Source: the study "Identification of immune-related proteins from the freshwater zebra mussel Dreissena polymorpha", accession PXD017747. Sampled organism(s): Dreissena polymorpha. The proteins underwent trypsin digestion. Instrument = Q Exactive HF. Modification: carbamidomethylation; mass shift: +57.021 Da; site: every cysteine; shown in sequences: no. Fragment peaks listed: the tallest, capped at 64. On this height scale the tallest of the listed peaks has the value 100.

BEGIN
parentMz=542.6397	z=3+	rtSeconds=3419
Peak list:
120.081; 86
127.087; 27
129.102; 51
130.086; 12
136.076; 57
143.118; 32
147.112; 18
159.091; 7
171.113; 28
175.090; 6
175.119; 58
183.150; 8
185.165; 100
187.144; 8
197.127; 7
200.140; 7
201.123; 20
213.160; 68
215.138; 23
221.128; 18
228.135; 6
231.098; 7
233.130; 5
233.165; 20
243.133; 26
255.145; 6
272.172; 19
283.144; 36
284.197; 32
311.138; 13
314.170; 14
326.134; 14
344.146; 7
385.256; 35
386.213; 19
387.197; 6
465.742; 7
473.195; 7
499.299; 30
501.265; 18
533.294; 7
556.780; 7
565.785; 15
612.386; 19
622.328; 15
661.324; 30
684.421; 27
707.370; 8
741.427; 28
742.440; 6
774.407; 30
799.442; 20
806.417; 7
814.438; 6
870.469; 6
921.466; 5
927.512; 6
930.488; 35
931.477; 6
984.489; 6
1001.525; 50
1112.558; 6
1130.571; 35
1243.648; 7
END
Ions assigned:
m/z 175.119: y1
m/z 385.256: y3
m/z 684.421: y6
m/z 799.442: y7
m/z 930.488: y8
m/z 465.742: y8²⁺
m/z 1001.525: y9
m/z 501.265: y9²⁺
m/z 1130.571: y10
m/z 565.785: y10²⁺
m/z 1243.648: y11
m/z 622.328: y11²⁺
m/z 213.160: b2
m/z 284.197: b3
m/z 984.489: y9-NH3
m/z 1112.558: y10-H2O
m/z 556.780: y10-H2O²⁺
m/z 185.165: a2
m/z 143.118: VA-CO internal
m/z 171.113: VA internal
m/z 215.138: IE-CO internal
m/z 243.133: IE internal
m/z 314.170: IEA internal
Interpretation: LVAVIEAMDNGKPIR 98%
Modifications: none
Molecular formula: C71H124N20O21S
Calculated monoisotopic mass: 1624.8971 Da
Share of listed intensity explained: 49%
Bond coverage: 10 of 14
Stretches of unproven order: L1-V2, N10-K12, P13-I14